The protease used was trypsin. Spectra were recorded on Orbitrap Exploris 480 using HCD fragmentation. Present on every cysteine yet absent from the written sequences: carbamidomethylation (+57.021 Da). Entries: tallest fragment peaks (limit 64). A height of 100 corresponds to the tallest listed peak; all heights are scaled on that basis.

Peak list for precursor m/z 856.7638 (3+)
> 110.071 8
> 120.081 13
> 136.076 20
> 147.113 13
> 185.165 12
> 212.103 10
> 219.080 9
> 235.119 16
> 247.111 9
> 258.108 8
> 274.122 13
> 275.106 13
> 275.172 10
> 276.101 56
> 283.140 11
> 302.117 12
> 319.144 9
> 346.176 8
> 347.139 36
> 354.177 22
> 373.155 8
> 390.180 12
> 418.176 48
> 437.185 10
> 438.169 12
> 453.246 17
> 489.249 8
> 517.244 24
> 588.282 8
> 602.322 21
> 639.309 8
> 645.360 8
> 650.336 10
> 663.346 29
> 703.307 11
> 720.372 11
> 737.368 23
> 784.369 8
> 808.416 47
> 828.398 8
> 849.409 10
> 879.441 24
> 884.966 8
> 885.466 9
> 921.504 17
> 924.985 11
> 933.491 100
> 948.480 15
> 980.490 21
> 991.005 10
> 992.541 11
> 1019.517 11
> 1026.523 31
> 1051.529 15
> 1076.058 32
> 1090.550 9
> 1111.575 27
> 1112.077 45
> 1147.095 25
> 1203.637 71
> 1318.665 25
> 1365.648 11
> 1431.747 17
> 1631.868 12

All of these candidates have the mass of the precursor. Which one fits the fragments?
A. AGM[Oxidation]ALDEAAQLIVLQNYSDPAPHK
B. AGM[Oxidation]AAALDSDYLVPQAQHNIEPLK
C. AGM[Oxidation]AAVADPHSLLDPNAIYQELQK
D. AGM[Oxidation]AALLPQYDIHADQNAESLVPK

The answer is AGM[Oxidation]AAVADPHSLLDPNAIYQELQK, option C. Matching b and y ions: 5 for A, 7 for B, 25 for C and 8 for D.

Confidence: high, 99%
Annotated peaks: y1 = 147.113; y2 = 275.172; y5 = 645.360; y6 = 808.416; y7 = 921.504; y8 = 992.541; y10 = 1203.637; y10++ = 602.322; y11 = 1318.665; y12 = 1431.747; y14 = 1631.868; y15++ = 884.966; y16++ = 933.491; y17++ = 991.005; y18++ = 1026.523; y19++ = 1076.058; y20++ = 1111.575; y21++ = 1147.095; b3 = 276.101; b4 = 347.139; b5 = 418.176; b6 = 517.244; b7 = 588.282; b8 = 703.307; b14 = 1365.648; y16-NH3++ = 924.985; b3-CH4SO = 212.103; b4-CH4SO = 283.140; b5-CH4SO = 354.177; b6-CH4SO = 453.246; b8-CH4SO = 639.309; a4 = 319.144; a5 = 390.180; a6 = 489.249; int M[Oxidation]A = 219.080; int PH = 235.119; int QE = 258.108; int PHSLLD = 663.346; imm H = 110.071; imm Y = 136.076; y15++ isotope = 885.466; y20++ isotope = 1112.077